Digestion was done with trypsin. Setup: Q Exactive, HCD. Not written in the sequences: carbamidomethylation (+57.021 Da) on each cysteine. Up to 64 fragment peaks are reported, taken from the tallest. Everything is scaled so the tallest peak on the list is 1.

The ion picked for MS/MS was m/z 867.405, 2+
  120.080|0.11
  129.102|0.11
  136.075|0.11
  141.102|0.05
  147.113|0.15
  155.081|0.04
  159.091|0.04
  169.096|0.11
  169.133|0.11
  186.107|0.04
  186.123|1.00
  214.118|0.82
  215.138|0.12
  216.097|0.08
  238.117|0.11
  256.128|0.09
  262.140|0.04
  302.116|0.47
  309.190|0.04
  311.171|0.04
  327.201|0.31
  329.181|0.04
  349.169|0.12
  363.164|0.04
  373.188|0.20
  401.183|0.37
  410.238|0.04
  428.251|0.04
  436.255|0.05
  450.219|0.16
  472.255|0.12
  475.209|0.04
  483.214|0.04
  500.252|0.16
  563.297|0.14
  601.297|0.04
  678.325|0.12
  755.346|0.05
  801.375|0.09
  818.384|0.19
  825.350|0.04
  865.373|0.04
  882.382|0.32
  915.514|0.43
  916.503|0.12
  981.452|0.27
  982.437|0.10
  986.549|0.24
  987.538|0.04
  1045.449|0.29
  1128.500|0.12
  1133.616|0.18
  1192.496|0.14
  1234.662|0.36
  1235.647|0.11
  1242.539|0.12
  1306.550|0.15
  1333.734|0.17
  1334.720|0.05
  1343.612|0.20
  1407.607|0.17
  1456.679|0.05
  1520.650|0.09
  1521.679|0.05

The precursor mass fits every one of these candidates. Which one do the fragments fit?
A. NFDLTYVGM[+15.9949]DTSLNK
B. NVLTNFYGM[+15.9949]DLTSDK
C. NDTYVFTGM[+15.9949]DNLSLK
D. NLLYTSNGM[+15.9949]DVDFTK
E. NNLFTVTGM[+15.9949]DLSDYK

Answer: B
Matched fragment ions of the b and y series: 1 for A, 15 for B, 2 for C, 1 for D and 2 for E.

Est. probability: 99%
Peak assignments: y1 +K at 147.11, y2 +D at 262.14, y3 +S at 349.17, y4 +T at 450.22, y5 +L at 563.30, y6 +D at 678.33, y7 +M[+15.9949] at 825.35, y8 +G at 882.38, y9 +Y at 1045.45, y10 +F at 1192.50, y11 +N at 1306.55, y12 +T at 1407.61, b2 +NV at 214.12, b3 +L at 327.20, b4 +T at 428.25, y1-H2O at 129.10, y8-CH4SO at 818.38, y8-NH3 at 865.37, y9-CH4SO at 981.45, y12-CH4SO at 1343.61, y13-CH4SO at 1456.68, y14-H2O(2+) at 801.38, b3-H2O at 309.19, b4-H2O at 410.24, a2 at 186.12, internal LT at 215.14, internal TN at 216.10, internal LTN-H2O at 311.17, internal LTN at 329.18, internal TNF at 363.16, imm(F) at 120.08, imm(Y) at 136.08